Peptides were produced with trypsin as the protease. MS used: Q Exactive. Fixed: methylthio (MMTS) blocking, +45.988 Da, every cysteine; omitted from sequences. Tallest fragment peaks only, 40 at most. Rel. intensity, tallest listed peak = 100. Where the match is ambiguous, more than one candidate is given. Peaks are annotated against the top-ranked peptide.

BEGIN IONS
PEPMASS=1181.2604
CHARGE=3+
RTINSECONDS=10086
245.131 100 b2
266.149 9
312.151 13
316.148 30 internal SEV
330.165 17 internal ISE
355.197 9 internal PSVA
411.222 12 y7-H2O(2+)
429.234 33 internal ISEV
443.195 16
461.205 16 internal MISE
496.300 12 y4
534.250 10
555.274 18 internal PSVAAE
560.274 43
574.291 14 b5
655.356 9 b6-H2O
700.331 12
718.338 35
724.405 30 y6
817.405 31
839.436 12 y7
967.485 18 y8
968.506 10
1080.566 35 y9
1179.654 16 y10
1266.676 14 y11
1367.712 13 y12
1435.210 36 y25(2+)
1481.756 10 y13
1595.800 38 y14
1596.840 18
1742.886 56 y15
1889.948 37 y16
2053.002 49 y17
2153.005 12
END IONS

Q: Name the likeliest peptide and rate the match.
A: IMISEVPSVAAEYVYFFNNTSVIQDEVLAHR
Conf.: high, 99%

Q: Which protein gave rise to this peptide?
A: DNA-directed RNA polymerases I and III subunit RPAC1 (RPC40, P07703), residues 70 to 100.